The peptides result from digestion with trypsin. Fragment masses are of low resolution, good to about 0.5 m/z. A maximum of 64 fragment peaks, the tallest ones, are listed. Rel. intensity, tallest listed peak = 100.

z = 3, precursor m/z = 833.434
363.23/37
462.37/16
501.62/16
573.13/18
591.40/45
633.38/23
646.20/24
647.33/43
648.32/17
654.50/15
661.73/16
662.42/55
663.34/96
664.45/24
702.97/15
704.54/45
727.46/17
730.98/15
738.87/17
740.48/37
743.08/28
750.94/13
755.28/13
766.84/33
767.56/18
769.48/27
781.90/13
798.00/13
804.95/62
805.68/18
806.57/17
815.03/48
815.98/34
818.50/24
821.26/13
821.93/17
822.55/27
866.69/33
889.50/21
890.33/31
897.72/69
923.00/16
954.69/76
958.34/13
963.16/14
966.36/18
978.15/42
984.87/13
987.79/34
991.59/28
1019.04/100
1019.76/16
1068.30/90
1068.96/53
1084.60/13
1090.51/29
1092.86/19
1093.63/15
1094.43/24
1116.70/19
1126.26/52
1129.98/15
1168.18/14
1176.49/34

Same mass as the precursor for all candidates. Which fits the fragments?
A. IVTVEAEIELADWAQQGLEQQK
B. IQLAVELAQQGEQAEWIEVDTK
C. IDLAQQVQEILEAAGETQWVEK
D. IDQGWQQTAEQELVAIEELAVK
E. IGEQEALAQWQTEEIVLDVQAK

Answer: B (IQLAVELAQQGEQAEWIEVDTK).

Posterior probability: 99%
Assigned peaks:
| m/z | ion |
|---|---|
| 1019.04 | b18++ |
| 954.69 | b17++ |
| 897.72 | b16++ |
| 804.95 | b15++ |
| 1068.96 | b19++ |
| 1126.26 | b20++ |
| 591.40 | y5 |
| 704.54 | y6 |
| 363.23 | y3 |
| 740.48 | b14++ |
| 987.79 | y17++ |
| 1176.49 | b21++ |
| 866.69 | y15++ |
| 766.84 | y13++ |
| 890.33 | y7 |
| 1090.51 | y9 |
| 1094.43 | b10 |
| 767.56 | b7 |
| 462.37 | y4 |
| 923.00 | y16++ |
| 654.50 | b6 |
| 702.97 | y12++ |